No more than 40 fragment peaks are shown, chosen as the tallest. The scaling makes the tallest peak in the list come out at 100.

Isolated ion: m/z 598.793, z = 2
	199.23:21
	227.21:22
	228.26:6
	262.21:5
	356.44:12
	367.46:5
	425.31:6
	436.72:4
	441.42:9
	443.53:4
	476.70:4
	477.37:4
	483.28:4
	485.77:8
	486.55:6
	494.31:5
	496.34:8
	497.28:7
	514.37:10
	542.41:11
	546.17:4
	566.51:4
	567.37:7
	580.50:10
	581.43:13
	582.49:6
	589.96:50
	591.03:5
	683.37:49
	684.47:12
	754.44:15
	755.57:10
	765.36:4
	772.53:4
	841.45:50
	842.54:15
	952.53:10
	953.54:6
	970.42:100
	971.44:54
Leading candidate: IIESASGNYDK
Reliability: 0.99
Elemental formula: C51H81N13O20; Share of listed intensity explained: 77%; Bonds covered: 7 of 10; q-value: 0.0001; Observed mass: 1195.571 Da; Order not fixed by the main ion series: S6-N8, D10-K11
Fragment matches: 199.23 = a2, 227.21 = b2, 262.21 = y2, 356.44 = b3, 485.77 = y9++, 496.34 = b5-H2O, 514.37 = b5, 542.41 = y10++, 589.96 = p-H2O++, 683.37 = y6, 684.47 = y6 isotope, 754.44 = y7, 772.53 = b8, 841.45 = y8, 842.54 = y8 isotope, 952.53 = y9-H2O, 970.42 = y9, 971.44 = y9 isotope

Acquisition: The study covers Bathymodiolus thermophilus and Bathymodiolus azoricus. Conditions of this sample: material: gill tissue. Peptides were produced with trypsin as the protease. Fragment tolerance: 0.5 m/z.